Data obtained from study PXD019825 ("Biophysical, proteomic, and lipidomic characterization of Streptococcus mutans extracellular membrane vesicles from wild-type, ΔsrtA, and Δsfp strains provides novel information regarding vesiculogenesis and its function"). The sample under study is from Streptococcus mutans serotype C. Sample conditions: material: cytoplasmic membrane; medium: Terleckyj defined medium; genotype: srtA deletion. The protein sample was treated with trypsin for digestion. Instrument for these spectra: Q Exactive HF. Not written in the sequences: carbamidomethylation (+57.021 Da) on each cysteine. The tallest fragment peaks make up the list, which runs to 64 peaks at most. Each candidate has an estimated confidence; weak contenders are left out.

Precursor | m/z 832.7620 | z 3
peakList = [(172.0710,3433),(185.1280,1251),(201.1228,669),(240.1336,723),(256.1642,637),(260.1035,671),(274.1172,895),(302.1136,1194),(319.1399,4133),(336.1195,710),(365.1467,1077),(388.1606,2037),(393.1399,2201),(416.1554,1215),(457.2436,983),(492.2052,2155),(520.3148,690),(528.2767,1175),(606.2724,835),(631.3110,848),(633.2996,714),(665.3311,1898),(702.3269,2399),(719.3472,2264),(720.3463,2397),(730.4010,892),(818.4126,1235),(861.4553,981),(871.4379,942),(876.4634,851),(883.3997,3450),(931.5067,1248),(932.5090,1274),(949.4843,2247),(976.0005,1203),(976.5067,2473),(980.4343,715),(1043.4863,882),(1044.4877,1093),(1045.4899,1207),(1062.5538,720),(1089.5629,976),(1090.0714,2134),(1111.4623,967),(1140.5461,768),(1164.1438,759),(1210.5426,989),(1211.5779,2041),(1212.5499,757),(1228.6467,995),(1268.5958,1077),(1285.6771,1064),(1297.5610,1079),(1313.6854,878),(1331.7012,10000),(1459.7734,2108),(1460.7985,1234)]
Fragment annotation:
m/z 457.2436: y3 +FYK
m/z 528.2767: y4 +A
m/z 665.3311: y5 +H
m/z 949.4843: y8 +ANV
m/z 1062.5538: y9 +L
m/z 1331.7012: y12 +PTA
m/z 1459.7734: y13 +K
m/z 730.4010: y13²⁺
m/z 861.4553: y15²⁺ +YV
m/z 976.0005: y18²⁺ +GGD
m/z 1089.5629: y21²⁺ +GGI
m/z 172.0710: b2 +NG
m/z 319.1399: b3 +F
m/z 1313.6854: y12-H2O
m/z 302.1136: b3-NH3
m/z 416.1554: b5-NH3
m/z 256.1642: internal-ALA
m/z 336.1195: internal-GDY
m/z 393.1399: internal-GGDY
m/z 976.5067: y18²⁺ iso1
m/z 1090.0714: y21²⁺ iso1
What it could be:
1) NGFGGIGGDYVKPTALANVHAFYK: 90%
Calculated mass: 2495.2597 Da
Matched intensity: 49%
Neutral mass: 2495.264 Da